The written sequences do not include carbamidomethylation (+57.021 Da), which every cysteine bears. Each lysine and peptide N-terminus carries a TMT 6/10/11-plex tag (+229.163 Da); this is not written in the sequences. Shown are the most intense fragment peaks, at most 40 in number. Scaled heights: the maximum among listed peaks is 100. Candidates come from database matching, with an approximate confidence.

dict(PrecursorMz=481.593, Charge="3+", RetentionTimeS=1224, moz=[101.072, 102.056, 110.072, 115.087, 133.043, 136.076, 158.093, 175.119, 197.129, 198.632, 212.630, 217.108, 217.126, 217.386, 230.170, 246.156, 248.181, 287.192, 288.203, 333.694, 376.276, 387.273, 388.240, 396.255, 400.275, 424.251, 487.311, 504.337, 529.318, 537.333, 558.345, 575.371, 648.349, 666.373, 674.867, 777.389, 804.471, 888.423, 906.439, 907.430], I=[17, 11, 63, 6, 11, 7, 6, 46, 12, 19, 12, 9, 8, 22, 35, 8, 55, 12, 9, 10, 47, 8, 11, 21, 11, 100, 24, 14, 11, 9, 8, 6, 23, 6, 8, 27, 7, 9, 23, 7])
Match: GHIEECTVLR
How sure: 0.99
Close rivals: none found
Modifications: only the fixed ones; Theoretical neutral mass: 1441.7550 Da; Explained intensity: 58%; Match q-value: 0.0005; Source protein: CUGBP, Elav-like family member 6 (Celf6, A0A8I6GE07); Species: Rattus norvegicus
Labelled peaks: y1 = 175.119; y2 = 288.203; y3 = 387.273; y5 = 648.349; y6 = 777.389; y7 = 906.439; b1 = 287.192; b2 = 424.251; b2++ = 212.630; b3 = 537.333; b4 = 666.373; b4++ = 333.694; y1-NH3 = 158.093; y7-H2O = 888.423; a2 = 396.255; immonium E = 102.056; immonium H = 110.072; immonium C(cam) = 133.043; whole tag = 230.170

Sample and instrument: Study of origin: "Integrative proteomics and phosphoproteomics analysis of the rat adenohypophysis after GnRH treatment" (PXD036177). This one is from Rattus norvegicus. Experimental condition: material: adenohypophysis; multiplexed conditions: negative control and GnRH (gonadorelin) treated. Protease for the digest: trypsin. Fragmentation was carried out by HCD, with Q Exactive HF as the instrument.